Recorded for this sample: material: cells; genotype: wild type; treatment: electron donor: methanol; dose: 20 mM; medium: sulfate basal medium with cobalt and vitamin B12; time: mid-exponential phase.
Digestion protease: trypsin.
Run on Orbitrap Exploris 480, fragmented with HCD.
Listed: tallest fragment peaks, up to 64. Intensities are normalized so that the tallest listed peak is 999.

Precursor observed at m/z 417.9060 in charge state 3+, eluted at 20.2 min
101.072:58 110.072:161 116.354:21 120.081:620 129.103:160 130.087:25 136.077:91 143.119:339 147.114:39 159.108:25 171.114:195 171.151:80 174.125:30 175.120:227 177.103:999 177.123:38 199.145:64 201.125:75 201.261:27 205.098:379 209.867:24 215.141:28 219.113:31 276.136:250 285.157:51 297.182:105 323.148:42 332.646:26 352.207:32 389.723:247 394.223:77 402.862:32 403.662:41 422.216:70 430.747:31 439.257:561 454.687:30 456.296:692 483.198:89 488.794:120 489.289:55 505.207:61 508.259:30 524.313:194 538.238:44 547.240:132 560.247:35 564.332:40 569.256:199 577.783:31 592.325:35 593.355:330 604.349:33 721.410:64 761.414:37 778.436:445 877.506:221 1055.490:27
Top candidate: GFAVVGQHPAIR
Confidence: near certain, 99%
PTMs: none; Elemental formula: C57H90N18O14; Monoisotopic mass: 1250.6884 Da; Precursor error: +6.2 ppm; Intensity explained: 80%; Measured neutral mass: 1250.696 Da; Order not fixed by the main ion series: G1-F2, P9-I11
Ions assigned: 101.072 immonium Q, 110.072 immonium H, 120.081 immonium F, 143.119 internal-AV-CO, 171.114 internal-AV, 171.151 internal-VV-CO, 175.120 y1, 177.103 a2, 199.145 internal-VV, 205.098 b2, 219.113 internal-FA, 276.136 b3, 285.157 internal-VGQ, 297.182 y5++, 323.148 internal-GQH, 389.723 y7++, 422.216 internal-VGQH, 430.747 y8-NH3++, 439.257 y8++, 456.296 y4, 488.794 y9++, 524.313 y10++, 593.355 y5, 721.410 y6, 761.414 y7-NH3, 778.436 y7, 877.506 y8